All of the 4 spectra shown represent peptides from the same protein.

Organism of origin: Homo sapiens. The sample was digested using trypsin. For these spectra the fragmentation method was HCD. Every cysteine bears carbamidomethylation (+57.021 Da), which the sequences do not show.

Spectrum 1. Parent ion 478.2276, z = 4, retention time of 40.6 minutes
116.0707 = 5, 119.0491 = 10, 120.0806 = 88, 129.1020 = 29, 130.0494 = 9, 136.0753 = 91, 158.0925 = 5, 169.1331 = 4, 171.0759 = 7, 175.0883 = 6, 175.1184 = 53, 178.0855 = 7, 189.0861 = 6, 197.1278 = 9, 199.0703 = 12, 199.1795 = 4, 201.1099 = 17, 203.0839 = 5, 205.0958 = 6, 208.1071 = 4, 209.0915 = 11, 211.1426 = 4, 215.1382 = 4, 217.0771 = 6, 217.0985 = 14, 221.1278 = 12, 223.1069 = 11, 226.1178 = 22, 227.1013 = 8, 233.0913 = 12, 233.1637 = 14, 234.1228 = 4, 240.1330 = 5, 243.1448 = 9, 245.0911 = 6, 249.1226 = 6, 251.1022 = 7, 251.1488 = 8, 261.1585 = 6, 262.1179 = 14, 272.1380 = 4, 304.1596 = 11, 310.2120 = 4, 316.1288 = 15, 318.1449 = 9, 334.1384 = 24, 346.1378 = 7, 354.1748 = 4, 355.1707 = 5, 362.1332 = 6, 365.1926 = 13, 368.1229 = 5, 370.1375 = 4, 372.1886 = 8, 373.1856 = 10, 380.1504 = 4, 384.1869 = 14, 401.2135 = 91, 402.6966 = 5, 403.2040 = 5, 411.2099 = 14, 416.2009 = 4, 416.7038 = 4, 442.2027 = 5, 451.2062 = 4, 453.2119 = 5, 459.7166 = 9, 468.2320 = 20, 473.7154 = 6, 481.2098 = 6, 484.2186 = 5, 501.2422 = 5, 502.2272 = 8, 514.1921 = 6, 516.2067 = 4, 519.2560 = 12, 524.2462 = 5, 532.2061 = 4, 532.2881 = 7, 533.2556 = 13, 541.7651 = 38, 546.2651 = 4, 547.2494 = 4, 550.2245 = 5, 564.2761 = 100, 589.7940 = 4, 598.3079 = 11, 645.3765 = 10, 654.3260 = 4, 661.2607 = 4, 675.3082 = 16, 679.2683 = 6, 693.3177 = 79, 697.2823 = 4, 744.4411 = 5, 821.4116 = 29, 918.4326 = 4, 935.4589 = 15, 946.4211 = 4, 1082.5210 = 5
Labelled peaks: 175.1184: y1 +R | 304.1596: y2 +E | 401.2135: y3 +P | 201.1099: y3++ | 564.2761: y4 +Y | 693.3177: y5 +E | 821.4116: y6 +K | 411.2099: y6++ | 935.4589: y7 +N | 468.2320: y7++ | 1082.5210: y8 +F | 541.7651: y8++ | 598.3079: y9++ +I | 251.1022: b2 +YS | 158.0925: y1-NH3 | 384.1869: y3-NH3 | 546.2651: y4-H2O | 547.2494: y4-NH3 | 675.3082: y5-H2O | 402.6966: y6-NH3++ | 918.4326: y7-NH3 | 459.7166: y7-NH3++ | 533.2556: y8-NH3++ | 589.7940: y9-NH3++ | 233.0913: b2-H2O | 334.1384: b3-H2O | 481.2098: b4-H2O | 697.2823: b6-H2O | 223.1069: a2 | 171.0759: int(ST-H2O) | 189.0861: int(ST) | 209.0915: int(PE-H2O) | 221.1278: int(TF-CO) | 227.1013: int(PE) | 233.1637: int(IF-CO) | 234.1228: int(FN-CO) | 243.1448: int(NK) | 249.1226: int(TF) | 261.1585: int(IF) | 262.1179: int(FN) | 354.1748: int(NKE-H2O) | 372.1886: int(NKE) | 519.2560: int(FNKE) | 120.0806: Imm-F | 136.0753: Imm-Y
Sequence: YSTFSEIFNKEYPER [almost certain]

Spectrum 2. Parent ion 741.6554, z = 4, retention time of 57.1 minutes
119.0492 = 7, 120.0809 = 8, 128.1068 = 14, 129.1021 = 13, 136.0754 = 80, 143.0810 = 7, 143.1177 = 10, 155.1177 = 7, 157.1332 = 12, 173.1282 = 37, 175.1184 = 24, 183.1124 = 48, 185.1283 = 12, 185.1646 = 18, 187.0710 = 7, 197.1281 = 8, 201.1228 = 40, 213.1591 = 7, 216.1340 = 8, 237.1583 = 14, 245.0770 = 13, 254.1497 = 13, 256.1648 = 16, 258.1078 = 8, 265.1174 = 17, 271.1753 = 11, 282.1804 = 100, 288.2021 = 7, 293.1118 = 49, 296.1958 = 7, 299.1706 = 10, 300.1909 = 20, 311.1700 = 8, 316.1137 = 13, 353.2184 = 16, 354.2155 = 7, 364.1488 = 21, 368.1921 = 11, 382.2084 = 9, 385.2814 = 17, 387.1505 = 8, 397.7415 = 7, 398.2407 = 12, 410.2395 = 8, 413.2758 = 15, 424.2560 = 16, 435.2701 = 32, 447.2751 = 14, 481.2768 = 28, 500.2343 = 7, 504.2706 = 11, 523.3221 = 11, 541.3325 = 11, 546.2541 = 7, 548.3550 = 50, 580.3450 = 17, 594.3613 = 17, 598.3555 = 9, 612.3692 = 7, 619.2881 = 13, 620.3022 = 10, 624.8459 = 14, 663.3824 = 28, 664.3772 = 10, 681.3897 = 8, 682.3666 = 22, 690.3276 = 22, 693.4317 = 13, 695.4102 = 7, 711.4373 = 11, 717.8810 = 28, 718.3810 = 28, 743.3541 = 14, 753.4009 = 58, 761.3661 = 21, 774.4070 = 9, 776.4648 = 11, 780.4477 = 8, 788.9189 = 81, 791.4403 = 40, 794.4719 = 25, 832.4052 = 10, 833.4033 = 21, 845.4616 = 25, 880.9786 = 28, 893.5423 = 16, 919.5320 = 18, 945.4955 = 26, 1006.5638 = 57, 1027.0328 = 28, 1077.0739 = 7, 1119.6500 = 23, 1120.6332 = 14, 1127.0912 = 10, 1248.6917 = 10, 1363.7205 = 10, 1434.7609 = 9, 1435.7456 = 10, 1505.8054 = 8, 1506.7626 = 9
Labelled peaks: 175.1184: y1 +R | 288.2021: y2 +I | 435.2701: y3 +F | 548.3550: y4 +I | 663.3824: y5 +D | 791.4403: y6 +Q | 919.5320: y7 +K | 1006.5638: y8 +S | 1119.6500: y9 +L | 1248.6917: y10 +E | 624.8459: y10++ | 1363.7205: y11 +D | 682.3666: y11++ | 1434.7609: y12 +A | 717.8810: y12++ | 1505.8054: y13 +A | 753.4009: y13++ | 788.9189: y14++ +A | 845.4616: y15++ +L | 880.9786: y16++ +A | 945.4955: y17++ +E | 1027.0328: y18++ +Y | 1127.0912: y20++ +TV | 201.1228: b2 +VT | 300.1909: b3 +V | 413.2758: b4 +I | 541.3325: b6 +GA | 598.3555: b7 +G | 711.4373: b8 +I | 271.1753: y2-NH3 | 774.4070: y6-NH3 | 183.1124: b2-H2O | 282.1804: b3-H2O | 523.3221: b6-H2O | 580.3450: b7-H2O | 693.4317: b8-H2O | 794.4719: b9-H2O | 893.5423: b10-H2O | 173.1282: a2 | 385.2814: a4 | 143.0810: int(AA) | 157.1332: int(AL-CO) | 185.1283: int(AL) | 185.1646: int(VI-CO) | 187.0710: int(AD) | 213.1591: int(VI) | 216.1340: int(SK) | 245.0770: int(DE) | 256.1648: int(ALA) | 258.1078: int(AAD) | 265.1174: int(YE-CO) | 293.1118: int(YE) | 299.1706: int(IGAG) | 316.1137: int(ADE) | 364.1488: int(YEA) | 387.1505: int(AADE) | 120.0809: Imm-F | 136.0754: Imm-Y | 718.3810: y12++ 13C
Sequence: VTVIGAGITVYEALAAADELSKQDIFIR [almost certain]

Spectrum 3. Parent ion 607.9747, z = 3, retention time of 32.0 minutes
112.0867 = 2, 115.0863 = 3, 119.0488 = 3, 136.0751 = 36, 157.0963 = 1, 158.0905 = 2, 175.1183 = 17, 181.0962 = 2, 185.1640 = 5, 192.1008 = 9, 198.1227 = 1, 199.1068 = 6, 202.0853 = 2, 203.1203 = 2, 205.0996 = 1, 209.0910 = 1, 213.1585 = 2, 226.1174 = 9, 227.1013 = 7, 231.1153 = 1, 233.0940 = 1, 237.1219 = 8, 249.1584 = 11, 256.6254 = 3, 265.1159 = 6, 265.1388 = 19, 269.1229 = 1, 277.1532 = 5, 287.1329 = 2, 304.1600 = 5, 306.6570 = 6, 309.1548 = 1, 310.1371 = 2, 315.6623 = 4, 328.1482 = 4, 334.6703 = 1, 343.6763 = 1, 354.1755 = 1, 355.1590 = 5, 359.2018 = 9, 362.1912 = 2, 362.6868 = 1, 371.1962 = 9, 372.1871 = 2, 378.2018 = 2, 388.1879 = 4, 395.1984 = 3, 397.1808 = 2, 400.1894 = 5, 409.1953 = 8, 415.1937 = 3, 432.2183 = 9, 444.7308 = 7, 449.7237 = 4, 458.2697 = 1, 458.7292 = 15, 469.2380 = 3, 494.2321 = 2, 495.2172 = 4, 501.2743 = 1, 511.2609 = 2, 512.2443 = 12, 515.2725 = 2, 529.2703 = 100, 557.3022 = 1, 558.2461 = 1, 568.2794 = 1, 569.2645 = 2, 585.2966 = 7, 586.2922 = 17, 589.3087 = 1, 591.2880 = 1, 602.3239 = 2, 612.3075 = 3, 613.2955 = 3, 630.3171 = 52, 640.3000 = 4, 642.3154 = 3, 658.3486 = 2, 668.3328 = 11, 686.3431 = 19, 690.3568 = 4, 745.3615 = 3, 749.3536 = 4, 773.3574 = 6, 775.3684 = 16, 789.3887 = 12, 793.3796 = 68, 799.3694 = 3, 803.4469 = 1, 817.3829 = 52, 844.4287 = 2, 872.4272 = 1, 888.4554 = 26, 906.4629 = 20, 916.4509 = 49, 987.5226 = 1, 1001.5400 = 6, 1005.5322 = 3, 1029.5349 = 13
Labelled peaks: 175.1183: y1 +R | 304.1600: y2 +E | 432.2183: y3 +Q | 529.2703: y4 +P | 265.1388: y4++ | 630.3171: y5 +T | 315.6623: y5++ | 793.3796: y6 +Y | 906.4629: y7 +I | 1005.5322: y8 +V | 359.2018: b3 +TTR | 585.2966: b5 +PE | 686.3431: b6 +T | 343.6763: b6++ | 817.3829: b7 +M | 409.1953: b7++ | 916.4509: b8 +V | 458.7292: b8++ | 1029.5349: b9 +I | 515.2725: b9++ | 158.0905: y1-NH3 | 287.1329: y2-NH3 | 415.1937: y3-NH3 | 511.2609: y4-H2O | 512.2443: y4-NH3 | 256.6254: y4-NH3++ | 612.3075: y5-H2O | 613.2955: y5-NH3 | 306.6570: y5-H2O++ | 775.3684: y6-H2O | 388.1879: y6-H2O++ | 888.4554: y7-H2O | 444.7308: y7-H2O++ | 987.5226: y8-H2O | 668.3328: b6-H2O | 334.6703: b6-H2O++ | 799.3694: b7-H2O | 400.1894: b7-H2O++ | 449.7237: b8-H2O++ | 557.3022: a5 | 658.3486: a6 | 789.3887: a7 | 1001.5400: a9 | 181.0962: int(TP-H2O) | 185.1640: int(VI-CO) | 198.1227: int(PQ-CO) | 199.1068: int(TP) | 203.1203: int(MV-CO) | 205.0996: int(TM-CO) | 209.0910: int(PE-H2O) | 213.1585: int(VI) | 226.1174: int(PQ) | 227.1013: int(PE) | 231.1153: int(MV) | 233.0940: int(TM) | 237.1219: int(YT-CO) | 249.1584: int(IY-CO) | 265.1159: int(YT) | 277.1532: int(IY) | 310.1371: int(PET-H2O) | 328.1482: int(PET) | 355.1590: int(PQE) | 378.2018: int(IYT) | 112.0867: Imm-R-NH3 | 136.0751: Imm-Y
Sequence: TTRPETMVIYTPQER [almost certain]

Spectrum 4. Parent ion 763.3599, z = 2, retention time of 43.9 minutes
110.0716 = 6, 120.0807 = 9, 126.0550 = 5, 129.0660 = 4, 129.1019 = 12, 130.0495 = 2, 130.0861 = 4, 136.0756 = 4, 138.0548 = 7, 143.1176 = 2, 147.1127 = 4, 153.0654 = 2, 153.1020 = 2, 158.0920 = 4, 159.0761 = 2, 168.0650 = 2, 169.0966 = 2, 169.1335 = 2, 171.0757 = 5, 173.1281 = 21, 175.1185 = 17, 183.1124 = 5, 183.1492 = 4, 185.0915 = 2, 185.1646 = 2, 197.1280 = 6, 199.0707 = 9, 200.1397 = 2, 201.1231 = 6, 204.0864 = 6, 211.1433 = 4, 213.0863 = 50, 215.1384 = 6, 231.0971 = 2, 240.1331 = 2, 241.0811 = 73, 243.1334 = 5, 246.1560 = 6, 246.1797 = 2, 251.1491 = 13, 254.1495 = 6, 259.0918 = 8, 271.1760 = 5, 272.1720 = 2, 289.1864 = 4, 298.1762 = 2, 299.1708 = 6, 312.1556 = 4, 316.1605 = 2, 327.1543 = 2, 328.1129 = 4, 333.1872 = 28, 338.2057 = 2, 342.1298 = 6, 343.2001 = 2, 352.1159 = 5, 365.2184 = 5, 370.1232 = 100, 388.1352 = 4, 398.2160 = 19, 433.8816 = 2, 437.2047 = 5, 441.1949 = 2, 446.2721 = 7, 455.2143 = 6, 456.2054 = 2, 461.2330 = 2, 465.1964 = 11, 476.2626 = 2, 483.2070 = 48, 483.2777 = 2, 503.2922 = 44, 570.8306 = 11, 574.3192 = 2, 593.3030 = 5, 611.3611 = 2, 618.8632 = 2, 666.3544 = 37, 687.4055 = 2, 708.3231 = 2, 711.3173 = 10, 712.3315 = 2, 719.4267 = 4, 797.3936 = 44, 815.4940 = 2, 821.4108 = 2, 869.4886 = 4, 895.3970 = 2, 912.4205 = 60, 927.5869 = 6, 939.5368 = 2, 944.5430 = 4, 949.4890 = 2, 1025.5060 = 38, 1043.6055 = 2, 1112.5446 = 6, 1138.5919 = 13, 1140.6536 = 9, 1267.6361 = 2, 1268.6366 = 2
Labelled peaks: 175.1185: y1 +R | 246.1560: y2 +A | 333.1872: y3 +S | 446.2721: y4 +I | 503.2922: y5 +G | 666.3544: y6 +Y | 797.3936: y7 +M | 912.4205: y8 +D | 1025.5060: y9 +L | 1138.5919: y10 +L | 1267.6361: y11 +E | 130.0495: b1 +(+42.01)-S | 259.0918: b2 +E | 388.1352: b3 +E | 158.0920: y1-NH3 | 316.1605: y3-NH3 | 895.3970: y8-NH3 | 241.0811: b2-H2O | 370.1232: b3-H2O | 483.2070: b4-H2O | 711.3173: b6-H2O | 231.0971: a2 | 159.0761: int(SA) | 173.1281: int(IS-CO) | 183.1124: int(IS-H2O) | 201.1231: int(IS) | 215.1384: int(EL-CO) | 243.1334: int(EL) | 136.0756: Imm-Y | 1268.6366: y11 13C
Sequence: (+42.01)-SEELLDMYGISAR [almost certain]

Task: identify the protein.
Transketolase-like protein 1 (TKTL1, P51854).

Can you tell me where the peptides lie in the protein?
YSTFSEIFNKEYPER (318-332), TTRPETMVIYTPQER (446-460), VTVIGAGITVYEALAAADELSKQDIFIR (477-504), SEELLDMYGISAR (572-584).

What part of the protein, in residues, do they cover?
71 of 596 amino acid residues (12%).